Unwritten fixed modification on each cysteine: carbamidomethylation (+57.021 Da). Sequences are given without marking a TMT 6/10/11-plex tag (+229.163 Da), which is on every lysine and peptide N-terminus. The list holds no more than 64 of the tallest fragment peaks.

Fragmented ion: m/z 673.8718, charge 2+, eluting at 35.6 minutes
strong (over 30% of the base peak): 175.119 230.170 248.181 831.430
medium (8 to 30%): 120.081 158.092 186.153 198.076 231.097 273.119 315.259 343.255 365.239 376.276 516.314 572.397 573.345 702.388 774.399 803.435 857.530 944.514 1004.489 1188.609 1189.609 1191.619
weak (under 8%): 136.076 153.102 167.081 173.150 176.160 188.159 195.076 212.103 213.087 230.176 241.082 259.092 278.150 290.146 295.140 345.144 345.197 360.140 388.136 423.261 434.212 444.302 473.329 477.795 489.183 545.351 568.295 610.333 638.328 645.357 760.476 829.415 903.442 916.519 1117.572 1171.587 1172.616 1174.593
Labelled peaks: 175.119 is y1 +R; 290.146 is y2 +D; 516.314 is y4 +LL; 645.357 is y5 +E; 774.399 is y6 +E; 903.442 is y7 +E; 1004.489 is y8 +T; 343.255 is b1 +L; 444.302 is b2 +T; 573.345 is b3 +E; 702.388 is b4 +E; 831.430 is b5 +E; 944.514 is b6 +L; 1172.616 is b8 +LD; 158.092 is y1-NH3; 273.119 is y2-NH3; 315.259 is a1; 545.351 is a3; 803.435 is a5; 916.519 is a6; 360.140 is internal-TEE; 388.136 is internal-EEE; 489.183 is internal-TEEE; 230.170 is whole tag
Best match: LTEEELLDR (99%)
Calculated mass: 1345.7292 Da | Intensity explained: 54% | Cleavages seen: 8 of 8 | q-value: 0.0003 | From protein: non-specific serine/threonine protein kinase (Bmp2k, A0A8I6GK59) | Taxon: Rattus norvegicus | Precursor neutral mass: 1345.729 Da

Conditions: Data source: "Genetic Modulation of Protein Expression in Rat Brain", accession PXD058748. Material from Rattus norvegicus was analysed. Sample details: material: whole brain. Digestion was done with trypsin. The measurements used Orbitrap Fusion as the mass spectrometer and HCD for fragmentation.